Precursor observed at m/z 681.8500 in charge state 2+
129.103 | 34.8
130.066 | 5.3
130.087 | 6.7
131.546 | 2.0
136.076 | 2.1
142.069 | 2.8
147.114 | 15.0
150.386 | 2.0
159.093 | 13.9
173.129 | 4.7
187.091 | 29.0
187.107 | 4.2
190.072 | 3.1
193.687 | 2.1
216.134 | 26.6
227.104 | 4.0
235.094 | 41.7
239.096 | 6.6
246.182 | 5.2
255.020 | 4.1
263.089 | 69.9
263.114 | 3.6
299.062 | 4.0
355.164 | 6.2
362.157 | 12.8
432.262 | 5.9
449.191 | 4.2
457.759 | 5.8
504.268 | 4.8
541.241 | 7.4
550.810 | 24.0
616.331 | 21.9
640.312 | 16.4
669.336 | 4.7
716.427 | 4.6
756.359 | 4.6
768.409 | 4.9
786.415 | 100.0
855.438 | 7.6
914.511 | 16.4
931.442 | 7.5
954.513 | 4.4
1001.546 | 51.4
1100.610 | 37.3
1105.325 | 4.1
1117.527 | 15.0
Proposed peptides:
1. MMVSKPEQWVK, probability 0.99
Formula: C61H99N15O16S2
Share of listed intensity explained: 84%
Bond coverage: 8 of 10
Precursor neutral mass: 1361.685 Da
Fragment ions: 129.103 = y1-H2O | 130.087 = y1-NH3 | 147.114 = y1 | 159.093 = imm. W | 187.107 = VS internal | 216.134 = SK internal | 227.104 = PE internal | 235.094 = a2 | 246.182 = y2 | 263.089 = b2 | 355.164 = PEQ internal | 362.157 = b3 | 432.262 = y3 | 449.191 = b4 | 457.759 = y7²⁺ | 541.241 = PEQW internal | 550.810 = y9²⁺ | 616.331 = y10²⁺ | 640.312 = PEQWV internal | 768.409 = y6-H2O | 786.415 = y6 | 914.511 = y7 | 931.442 = b8 | 1001.546 = y8 | 1100.610 = y9 | 1117.527 = b9

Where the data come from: Species: Homo sapiens. Dissociation method: HCD.